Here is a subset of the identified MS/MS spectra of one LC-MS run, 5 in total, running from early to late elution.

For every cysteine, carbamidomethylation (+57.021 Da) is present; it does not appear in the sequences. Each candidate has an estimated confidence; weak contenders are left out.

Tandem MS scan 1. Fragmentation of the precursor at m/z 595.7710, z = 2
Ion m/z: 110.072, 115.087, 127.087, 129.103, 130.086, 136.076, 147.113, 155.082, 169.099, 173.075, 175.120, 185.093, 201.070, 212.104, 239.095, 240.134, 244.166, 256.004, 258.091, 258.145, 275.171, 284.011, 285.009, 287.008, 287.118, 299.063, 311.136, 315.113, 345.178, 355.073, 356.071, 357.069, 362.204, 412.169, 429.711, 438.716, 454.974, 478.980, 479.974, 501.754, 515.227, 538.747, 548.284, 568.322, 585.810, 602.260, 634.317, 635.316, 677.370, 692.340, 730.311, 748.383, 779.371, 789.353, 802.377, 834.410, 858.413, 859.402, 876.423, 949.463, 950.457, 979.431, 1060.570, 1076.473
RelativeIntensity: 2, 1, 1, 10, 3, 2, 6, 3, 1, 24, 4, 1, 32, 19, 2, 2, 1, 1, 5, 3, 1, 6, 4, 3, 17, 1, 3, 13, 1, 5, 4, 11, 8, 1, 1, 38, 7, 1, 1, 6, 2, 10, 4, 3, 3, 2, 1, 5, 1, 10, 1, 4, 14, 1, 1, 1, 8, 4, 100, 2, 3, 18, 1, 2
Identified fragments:
- a(2)+, 127.09
- y(1)-H2O+, 129.10
- y(1)-NH3+, 130.09
- y(1)+, 147.11
- b(2)+, 155.08
- int(PS), 185.09
- int(PC), 258.09
- y(2)-NH3+, 258.15
- y(2)+, 275.17
- a(3)+, 287.12
- b(3)+, 315.11
- y(3)-NH3+, 345.18
- y(3)+, 362.20
- b(4)+, 412.17
- y(8)-H2O++, 429.71
- y(8)++, 438.72
- int(PSGSW), 515.23
- y(4)+, 548.28
- int(PSGSWS), 602.26
- y(5)+, 635.32
- y(6)+, 692.34
- y(7)+, 779.37
- y(8)-H2O+, 858.41
- y(8)-NH3+, 859.40
- y(8)+, 876.42
Top hit: GPCPSGSWSQK - 99%
Elemental formula: C50H75N15O17S
Protein: Melanocyte protein PMEL (PMEL, P40967)
Residues the ladder does not order: G1-P2

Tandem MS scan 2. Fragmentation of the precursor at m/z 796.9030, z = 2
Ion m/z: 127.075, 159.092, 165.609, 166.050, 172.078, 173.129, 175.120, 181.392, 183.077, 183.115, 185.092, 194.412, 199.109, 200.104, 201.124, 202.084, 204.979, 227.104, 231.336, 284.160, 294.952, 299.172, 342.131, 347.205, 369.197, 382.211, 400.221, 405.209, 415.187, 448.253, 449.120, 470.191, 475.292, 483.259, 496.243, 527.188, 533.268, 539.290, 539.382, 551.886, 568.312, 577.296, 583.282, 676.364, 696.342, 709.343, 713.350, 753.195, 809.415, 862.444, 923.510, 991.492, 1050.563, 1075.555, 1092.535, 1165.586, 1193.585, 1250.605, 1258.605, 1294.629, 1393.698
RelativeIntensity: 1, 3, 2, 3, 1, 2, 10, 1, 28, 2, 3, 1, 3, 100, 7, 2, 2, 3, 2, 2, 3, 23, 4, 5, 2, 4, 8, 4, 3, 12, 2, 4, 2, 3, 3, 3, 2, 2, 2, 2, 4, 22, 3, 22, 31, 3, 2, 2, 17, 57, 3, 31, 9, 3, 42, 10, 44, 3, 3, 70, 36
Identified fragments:
- immonium W, 159.09
- int(VT-CO), 173.13
- y(1)+, 175.12
- b(2)-NH3+, 183.08
- int(VT-H2O), 183.12
- b(2)+, 200.10
- int(VT), 201.12
- b(3)+, 299.17
- y(3)+, 347.21
- b(4)-H2O+, 382.21
- b(4)+, 400.22
- y(4)+, 448.25
- b(5)-H2O+, 483.26
- y(8)++, 496.24
- y(5)+, 577.30
- y(6)+, 676.36
- b(7)-H2O+, 713.35
- y(7)+, 862.44
- y(8)+, 991.49
- y(9)+, 1092.54
- y(10)+, 1193.59
- y(11)+, 1294.63
- y(12)+, 1393.70
Top hit: AQVTTTEWVETTAR - 99%
Elemental formula: C68H109N19O25
Protein: Melanocyte protein PMEL (PMEL, P40967)
Residues the ladder does not order: A1-Q2, T12-A13

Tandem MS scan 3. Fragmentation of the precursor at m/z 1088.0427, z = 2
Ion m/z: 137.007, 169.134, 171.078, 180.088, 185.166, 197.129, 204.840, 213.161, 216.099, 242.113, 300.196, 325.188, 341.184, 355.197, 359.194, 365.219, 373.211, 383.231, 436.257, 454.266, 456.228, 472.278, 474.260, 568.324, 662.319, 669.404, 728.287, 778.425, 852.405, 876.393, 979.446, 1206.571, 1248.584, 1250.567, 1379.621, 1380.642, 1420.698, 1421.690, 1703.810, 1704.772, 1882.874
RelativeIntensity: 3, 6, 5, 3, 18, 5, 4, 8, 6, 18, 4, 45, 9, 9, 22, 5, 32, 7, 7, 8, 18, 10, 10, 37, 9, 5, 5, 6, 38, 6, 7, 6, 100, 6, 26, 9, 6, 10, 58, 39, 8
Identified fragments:
- int(PV-CO), 169.13
- a(2)+, 185.17
- int(PV), 197.13
- b(2)+, 213.16
- b(3)+, 300.20
- int(PVQ), 325.19
- y(3)-H2O+, 355.20
- y(3)+, 373.21
- b(4)-H2O+, 383.23
- b(5)-H2O+, 454.27
- int(PVQM), 456.23
- b(5)+, 472.28
- y(4)+, 474.26
- y(6)+, 662.32
- y(16)++, 852.41
- y(9)+, 979.45
- y(12)+, 1248.58
- y(13)+, 1379.62
- y(16)+, 1703.81
Top hit: VISTAPVQMPTAESTGMTPEK - 90%
Elemental formula: C92H155N23O33S2
Protein: Melanocyte protein PMEL (PMEL, P40967)
Residues the ladder does not order: V1-I2, T4-A5, P6-Q8, P10-A12, E13-T15, G16-M17, P19-K21

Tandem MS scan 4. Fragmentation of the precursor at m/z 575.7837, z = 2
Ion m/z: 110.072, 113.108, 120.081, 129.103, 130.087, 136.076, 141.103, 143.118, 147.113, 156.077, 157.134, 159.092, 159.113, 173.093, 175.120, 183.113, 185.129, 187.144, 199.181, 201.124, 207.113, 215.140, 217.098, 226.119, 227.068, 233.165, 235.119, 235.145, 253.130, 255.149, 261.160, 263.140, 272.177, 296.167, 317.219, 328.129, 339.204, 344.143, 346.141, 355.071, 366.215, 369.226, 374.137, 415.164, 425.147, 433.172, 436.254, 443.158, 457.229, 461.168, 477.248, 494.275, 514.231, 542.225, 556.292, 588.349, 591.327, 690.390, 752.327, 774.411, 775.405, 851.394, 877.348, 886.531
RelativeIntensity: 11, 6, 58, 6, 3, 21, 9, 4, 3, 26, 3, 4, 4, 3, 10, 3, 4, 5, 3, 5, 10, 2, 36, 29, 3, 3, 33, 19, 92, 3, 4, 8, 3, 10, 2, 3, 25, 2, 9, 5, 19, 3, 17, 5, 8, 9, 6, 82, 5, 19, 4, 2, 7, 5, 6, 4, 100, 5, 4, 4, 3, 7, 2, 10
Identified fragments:
- immonium H, 110.07
- immonium F, 120.08
- y(1)+, 156.08
- int(PQ), 226.12
- b(2)+, 227.07
- y(2)-H2O+, 235.12
- y(2)+, 253.13
- y(5)++, 296.17
- int(PQL), 339.20
- a(3)+, 346.14
- y(3)+, 366.22
- b(3)+, 374.14
- a(4)+, 433.17
- int(PQLP), 436.25
- b(4)-H2O+, 443.16
- b(4)+, 461.17
- y(4)-NH3+, 477.25
- y(4)+, 494.28
- b(5)-H2O+, 542.23
- y(5)+, 591.33
- y(6)+, 690.39
Top hit: [-17.0265]-QDFSVPQLPH - 99%
Elemental formula: C53H75N13O16
Protein: Melanocyte protein PMEL (PMEL, P40967)
Residues the ladder does not order: Q1-D2

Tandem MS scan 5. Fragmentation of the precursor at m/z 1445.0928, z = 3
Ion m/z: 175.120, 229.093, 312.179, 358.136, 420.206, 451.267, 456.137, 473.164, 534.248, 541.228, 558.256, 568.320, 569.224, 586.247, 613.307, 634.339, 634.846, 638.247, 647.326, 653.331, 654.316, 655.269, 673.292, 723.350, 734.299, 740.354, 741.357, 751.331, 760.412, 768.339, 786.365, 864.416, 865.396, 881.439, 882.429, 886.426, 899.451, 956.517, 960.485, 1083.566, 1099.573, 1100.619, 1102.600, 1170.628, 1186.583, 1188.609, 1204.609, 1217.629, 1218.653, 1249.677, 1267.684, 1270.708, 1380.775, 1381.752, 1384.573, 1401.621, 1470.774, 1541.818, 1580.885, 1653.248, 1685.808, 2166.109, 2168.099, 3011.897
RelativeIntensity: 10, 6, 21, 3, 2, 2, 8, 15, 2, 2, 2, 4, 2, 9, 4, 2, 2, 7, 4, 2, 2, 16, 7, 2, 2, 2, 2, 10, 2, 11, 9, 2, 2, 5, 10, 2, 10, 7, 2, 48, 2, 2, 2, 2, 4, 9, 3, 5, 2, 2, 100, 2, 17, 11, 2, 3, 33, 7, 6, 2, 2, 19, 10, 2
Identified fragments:
- y(1)+, 175.12
- int(NN), 229.09
- y(2)+, 312.18
- int(NNE), 358.14
- int(NNED), 473.16
- y(5)+, 613.31
- y(11)++, 634.34
- y(11)++ iso1, 634.85
- y(8)+, 960.49
- y(19)++, 1083.57
- y(10)+, 1170.63
- y(11)-H2O+, 1249.68
- y(11)+, 1267.68
- y(12)+, 1380.78
- y(14)+, 1580.89
- y(19)+, 2166.11
Top hit: [+42.0106]-VRFFDEESYSLLRKAQRNNEDISIIPPLFTVSVDHR - 90%
Elemental formula: C194H302N54O59
Protein: Translocon-associated protein subunit delta (SSR4, P51571)
Residues the ladder does not order: V1-R17, N18-I22, S23-I24, P27-L28, F29-V31, S32-D34

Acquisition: The sample material stems from Homo sapiens. Ions fragmented via HCD.